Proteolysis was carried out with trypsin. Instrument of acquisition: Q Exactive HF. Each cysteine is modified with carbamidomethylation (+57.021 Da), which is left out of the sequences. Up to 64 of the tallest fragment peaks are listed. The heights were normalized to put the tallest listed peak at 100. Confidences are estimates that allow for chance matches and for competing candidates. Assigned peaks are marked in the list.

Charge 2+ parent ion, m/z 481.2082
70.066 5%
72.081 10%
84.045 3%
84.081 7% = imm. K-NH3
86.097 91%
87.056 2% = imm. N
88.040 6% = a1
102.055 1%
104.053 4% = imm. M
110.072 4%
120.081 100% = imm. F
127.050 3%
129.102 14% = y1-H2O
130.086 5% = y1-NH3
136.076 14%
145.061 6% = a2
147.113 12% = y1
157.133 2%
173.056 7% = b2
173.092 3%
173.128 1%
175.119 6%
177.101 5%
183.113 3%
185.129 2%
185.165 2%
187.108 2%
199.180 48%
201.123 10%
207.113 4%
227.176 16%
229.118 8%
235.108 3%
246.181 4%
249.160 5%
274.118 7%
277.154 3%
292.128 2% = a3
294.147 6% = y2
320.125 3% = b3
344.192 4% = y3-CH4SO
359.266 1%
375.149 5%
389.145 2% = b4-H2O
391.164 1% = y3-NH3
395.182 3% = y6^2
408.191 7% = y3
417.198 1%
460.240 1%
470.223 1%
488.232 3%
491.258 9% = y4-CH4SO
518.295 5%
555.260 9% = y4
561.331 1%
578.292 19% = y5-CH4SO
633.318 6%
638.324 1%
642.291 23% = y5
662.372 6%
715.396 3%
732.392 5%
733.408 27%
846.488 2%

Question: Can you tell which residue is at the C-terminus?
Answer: Lysine [K].

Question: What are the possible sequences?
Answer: DGFSFNM[+15.9949]K
Probability: 99%
Likely also present: LLATSDIVK, charge 2, m/z 480.29; its peaks: b2 227.176, y2 246.181, y3 359.266, y6 662.372, y7 733.408, y8 846.488